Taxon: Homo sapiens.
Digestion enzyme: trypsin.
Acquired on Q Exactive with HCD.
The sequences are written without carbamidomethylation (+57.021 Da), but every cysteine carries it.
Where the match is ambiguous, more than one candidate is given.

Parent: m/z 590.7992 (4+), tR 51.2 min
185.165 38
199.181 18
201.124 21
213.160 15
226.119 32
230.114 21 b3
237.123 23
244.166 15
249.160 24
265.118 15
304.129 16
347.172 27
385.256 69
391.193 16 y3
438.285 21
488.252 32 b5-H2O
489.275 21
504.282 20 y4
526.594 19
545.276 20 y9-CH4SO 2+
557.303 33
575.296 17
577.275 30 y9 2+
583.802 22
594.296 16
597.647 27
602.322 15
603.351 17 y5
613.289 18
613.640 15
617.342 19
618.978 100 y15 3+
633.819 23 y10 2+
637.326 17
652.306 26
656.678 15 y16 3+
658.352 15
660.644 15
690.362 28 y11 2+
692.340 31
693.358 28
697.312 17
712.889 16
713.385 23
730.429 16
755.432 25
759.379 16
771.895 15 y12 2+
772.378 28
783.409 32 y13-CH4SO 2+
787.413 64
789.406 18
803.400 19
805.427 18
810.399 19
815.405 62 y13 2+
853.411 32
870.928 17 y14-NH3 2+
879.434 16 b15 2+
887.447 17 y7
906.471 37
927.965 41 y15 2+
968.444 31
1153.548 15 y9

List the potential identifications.
1. AGTYLPQSYLIHEHM[+15.9949]VITDR, 99%

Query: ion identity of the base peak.
m/z 618.978, ion y15 3+, the last 15 residues (PQSYLIHEHMVITDR), charge 3+.